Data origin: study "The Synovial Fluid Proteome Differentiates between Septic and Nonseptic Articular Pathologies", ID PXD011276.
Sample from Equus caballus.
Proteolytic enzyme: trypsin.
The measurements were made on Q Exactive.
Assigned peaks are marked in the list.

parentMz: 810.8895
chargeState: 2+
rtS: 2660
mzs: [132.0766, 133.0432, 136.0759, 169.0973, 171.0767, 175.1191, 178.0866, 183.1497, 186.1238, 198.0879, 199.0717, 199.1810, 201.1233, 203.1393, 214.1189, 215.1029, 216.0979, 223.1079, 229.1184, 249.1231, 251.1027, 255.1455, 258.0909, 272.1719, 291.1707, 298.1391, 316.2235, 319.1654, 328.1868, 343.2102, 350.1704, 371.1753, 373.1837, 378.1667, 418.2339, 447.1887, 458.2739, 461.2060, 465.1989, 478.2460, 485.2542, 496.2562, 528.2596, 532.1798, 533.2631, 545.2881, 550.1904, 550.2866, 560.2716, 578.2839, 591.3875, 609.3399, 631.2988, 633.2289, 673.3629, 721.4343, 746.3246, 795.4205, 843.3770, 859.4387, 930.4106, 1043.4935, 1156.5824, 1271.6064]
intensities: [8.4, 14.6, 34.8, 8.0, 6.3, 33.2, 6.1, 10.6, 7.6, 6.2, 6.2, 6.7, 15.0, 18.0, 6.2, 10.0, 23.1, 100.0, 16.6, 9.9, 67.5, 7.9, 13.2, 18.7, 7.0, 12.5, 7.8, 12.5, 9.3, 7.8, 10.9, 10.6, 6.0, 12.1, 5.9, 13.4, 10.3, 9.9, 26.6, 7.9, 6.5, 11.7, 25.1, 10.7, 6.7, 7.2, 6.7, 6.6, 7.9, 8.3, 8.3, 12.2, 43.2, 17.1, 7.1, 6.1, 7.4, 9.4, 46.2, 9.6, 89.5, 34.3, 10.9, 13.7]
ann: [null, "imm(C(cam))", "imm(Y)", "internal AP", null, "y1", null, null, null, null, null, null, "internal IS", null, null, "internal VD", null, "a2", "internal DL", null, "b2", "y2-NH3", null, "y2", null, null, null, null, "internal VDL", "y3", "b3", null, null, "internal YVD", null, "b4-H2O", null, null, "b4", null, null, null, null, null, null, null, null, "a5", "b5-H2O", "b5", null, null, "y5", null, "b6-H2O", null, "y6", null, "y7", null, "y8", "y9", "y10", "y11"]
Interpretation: SYVDLISPDC(cam)QAPR
Confidence in the match: 99%
Modifications: carbamidomethylation on C10
Theoretical neutral mass: 1619.7614 Da
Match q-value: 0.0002
Protein: Transcobalamin-2 (TCN2, A0A9L0TR27)
Species: Equus caballus
Neutral mass: 1619.764 Da
Stretches of unproven order: S1-Y2, C10-Q11